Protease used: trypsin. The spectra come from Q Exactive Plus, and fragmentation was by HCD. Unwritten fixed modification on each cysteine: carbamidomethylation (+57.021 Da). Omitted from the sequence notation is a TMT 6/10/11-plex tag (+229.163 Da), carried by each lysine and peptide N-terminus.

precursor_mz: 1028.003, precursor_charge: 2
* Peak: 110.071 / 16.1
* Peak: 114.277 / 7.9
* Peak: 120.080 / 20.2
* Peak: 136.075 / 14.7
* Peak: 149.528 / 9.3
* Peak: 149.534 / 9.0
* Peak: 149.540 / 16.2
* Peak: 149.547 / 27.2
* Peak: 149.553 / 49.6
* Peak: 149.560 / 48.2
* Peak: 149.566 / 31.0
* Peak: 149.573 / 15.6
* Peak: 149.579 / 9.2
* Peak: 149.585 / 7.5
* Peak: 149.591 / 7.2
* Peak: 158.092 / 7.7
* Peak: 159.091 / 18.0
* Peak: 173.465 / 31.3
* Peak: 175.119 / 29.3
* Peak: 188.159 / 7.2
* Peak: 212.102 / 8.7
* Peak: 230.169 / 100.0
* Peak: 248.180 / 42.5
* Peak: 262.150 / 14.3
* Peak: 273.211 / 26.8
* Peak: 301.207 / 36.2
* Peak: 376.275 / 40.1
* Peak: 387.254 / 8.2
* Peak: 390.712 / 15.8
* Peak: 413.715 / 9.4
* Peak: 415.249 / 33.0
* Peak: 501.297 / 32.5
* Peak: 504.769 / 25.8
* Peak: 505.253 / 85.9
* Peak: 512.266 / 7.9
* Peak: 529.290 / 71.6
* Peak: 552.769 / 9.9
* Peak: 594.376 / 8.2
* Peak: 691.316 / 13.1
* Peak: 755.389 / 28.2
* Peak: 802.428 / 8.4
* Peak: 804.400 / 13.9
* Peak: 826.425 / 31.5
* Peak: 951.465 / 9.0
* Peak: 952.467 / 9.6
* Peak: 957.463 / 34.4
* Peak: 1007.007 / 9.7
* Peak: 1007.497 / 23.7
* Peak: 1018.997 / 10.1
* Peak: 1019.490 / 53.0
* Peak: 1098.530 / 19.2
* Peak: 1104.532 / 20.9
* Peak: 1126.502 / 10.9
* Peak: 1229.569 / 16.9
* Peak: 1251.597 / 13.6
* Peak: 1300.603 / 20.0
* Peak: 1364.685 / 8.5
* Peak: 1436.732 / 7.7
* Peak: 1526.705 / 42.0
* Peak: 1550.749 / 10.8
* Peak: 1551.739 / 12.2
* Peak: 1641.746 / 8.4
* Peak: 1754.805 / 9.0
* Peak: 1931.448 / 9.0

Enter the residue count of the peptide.
16 residues in total.

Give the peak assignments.
y1 (175.119), y4 (505.253), y6 (691.316), y7 (804.400), y8 (951.465), y9 (1098.530), y10 (1229.569), y11 (1300.603), y13 (1526.705), y15 (1754.805), b1 (301.207), b2 (415.249), b3 (529.290), b5 (755.389), b6 (826.425), b7 (957.463), b8 (1104.532), b9 (1251.597), b10 (1364.685), b12 (1550.749), y1-NH3 (158.092), b3-NH3 (512.266), a1 (273.211), a2 (387.254), a3 (501.297), parent-H2O(2+) (1018.997), parent-NH3(2+) (1019.490), internal-NP (212.102), imm. F (120.080), cleaved tag (230.169), y8 M+1 (952.467), b12 M+1 (1551.739)

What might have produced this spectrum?
ANNPEAMFFLADCLGR
Certainty: 0.99